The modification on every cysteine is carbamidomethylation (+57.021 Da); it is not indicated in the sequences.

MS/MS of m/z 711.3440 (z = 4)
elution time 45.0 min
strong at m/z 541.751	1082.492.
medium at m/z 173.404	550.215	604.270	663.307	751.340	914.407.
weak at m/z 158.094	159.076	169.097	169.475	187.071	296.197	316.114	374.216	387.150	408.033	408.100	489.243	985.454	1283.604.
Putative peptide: DAEAYLGDTVNQAVITVPAYFDDAQR
Confidence: 90%
PTMs: none; Theoretical neutral mass: 2841.3457 Da; Precursor mass error: +0.4 ppm; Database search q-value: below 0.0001; Observed mass: 2841.347 Da; Order not shown by the fragments: D1-A2, G7-V17, P18-A19, A24-R26
Explained peaks:
158.094: y1-NH3
159.076: a2
169.097: internal-PA
187.071: b2
316.114: b3
374.216: y3
387.150: b4
489.243: y4
541.751: y9++
550.215: b5
604.270: y5
663.307: b6
751.340: y6
914.407: y7
1082.492: y9

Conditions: Sampled organism(s): Ferrimicrobium acidiphilum DSM 19497. Recorded for this sample: strain: DSM 19497; material: cells. Digestion was done with trypsin. These are HCD spectra acquired on Orbitrap Fusion.